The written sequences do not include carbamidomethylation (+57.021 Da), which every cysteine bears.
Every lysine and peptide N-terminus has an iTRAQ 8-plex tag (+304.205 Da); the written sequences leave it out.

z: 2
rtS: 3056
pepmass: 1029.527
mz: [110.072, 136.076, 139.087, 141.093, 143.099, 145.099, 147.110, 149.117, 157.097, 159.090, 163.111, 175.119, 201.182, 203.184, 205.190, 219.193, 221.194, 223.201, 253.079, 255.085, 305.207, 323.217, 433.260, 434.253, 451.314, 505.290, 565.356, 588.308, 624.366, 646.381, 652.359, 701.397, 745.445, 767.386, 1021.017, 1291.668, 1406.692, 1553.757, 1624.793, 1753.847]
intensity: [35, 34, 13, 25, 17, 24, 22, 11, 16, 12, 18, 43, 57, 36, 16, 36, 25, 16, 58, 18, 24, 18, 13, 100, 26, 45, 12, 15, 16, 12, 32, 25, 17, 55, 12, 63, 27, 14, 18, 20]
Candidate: EAFN[Deamidated]NAYLELGGLGER (confidence 90%)
Molecular formula: C84[13C]7H140N23[15N]O30
Monoisotopic mass: 2057.0372 Da
Cleavages seen: 7 of 15
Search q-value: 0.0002
Marked peaks: y1 175.12, y6 588.31, y7 701.40, y12 1291.67, y13 1406.69, y14 1553.76, y15 1624.79, b1 434.25, b2 505.29, b3 652.36, b4 767.39, a3 624.37, parent-NH3++ 1021.02, imm(Y) 136.08

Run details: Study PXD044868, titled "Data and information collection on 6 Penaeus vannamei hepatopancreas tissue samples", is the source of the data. Derived from Penaeus vannamei. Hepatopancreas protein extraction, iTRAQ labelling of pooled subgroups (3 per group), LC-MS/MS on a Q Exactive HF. Conditions of this sample: material: hepatopancreas; treatment: white spot syndrome virus infection; time: 12 h post infection. Protein cleavage by trypsin. The mass spectrometer was Q Exactive HF.